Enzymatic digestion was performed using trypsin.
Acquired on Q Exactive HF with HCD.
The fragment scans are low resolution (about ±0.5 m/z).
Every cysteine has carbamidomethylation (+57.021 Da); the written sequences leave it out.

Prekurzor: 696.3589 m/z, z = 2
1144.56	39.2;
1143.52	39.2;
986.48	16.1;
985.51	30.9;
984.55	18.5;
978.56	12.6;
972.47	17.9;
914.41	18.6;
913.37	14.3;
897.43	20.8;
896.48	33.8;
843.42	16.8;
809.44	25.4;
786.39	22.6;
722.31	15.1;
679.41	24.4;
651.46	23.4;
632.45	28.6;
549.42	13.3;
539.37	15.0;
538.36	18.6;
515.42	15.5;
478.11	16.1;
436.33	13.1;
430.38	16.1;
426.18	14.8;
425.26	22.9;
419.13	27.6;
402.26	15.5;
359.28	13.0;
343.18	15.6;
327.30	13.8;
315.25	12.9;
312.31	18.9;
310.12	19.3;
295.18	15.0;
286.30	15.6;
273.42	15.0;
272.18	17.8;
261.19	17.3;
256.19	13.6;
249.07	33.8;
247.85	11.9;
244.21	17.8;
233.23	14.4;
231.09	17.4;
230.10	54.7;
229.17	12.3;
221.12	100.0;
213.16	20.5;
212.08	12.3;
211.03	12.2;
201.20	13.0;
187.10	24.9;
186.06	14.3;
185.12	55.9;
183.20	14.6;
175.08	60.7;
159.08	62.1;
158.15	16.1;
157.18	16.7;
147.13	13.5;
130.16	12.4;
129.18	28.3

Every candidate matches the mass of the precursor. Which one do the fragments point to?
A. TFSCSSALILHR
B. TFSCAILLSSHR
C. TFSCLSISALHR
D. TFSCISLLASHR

A fits best.

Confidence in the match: very strong, 99%
Peak assignments:
a2 221.12
y1 175.08
y10 1143.52
b2 249.07
y8 896.48
y7 809.44
y5 651.46
y3 425.26
y8 13C 897.43
y4 538.36
b4-H2O 478.11
y6 722.31